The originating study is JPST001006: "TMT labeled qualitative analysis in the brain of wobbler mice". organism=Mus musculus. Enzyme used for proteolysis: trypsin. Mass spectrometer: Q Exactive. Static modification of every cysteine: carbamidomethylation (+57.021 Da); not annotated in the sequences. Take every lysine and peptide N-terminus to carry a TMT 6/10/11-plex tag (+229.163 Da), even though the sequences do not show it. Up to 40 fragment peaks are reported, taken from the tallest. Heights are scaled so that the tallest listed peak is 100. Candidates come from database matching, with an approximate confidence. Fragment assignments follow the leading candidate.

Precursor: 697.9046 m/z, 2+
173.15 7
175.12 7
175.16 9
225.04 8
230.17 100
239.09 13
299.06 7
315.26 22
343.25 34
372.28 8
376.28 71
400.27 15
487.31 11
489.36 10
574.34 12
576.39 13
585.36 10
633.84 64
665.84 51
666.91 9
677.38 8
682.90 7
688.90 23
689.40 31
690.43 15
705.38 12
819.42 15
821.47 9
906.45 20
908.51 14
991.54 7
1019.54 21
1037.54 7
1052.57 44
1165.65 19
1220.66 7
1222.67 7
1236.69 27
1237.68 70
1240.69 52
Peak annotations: 230.17 [whole tag], 315.26 [a1], 343.25 [b1], 372.28 [a2], 376.28 [y1], 400.27 [b2], 487.31 [b3], 489.36 [y2], 574.34 [b4], 576.39 [y3], 688.90 [precursor-H2O^2+], 689.40 [precursor-NH3^2+], 690.43 [y4], 705.38 [b5], 819.42 [b6], 821.47 [y5], 906.45 [b7], 908.51 [y6], 991.54 [a8], 1019.54 [b8], 1052.57 [y8]
Possible identities:
#1 LGSSMNSIK 0.99
Modified residues: only the fixed ones
Chemical formula: C54[13C]8H109N13[15N]2O18S
Precursor mass error: -4.2 ppm
Explained intensity: 57%
Cleavages seen: 8 of 8
Measured neutral mass: 1393.795 Da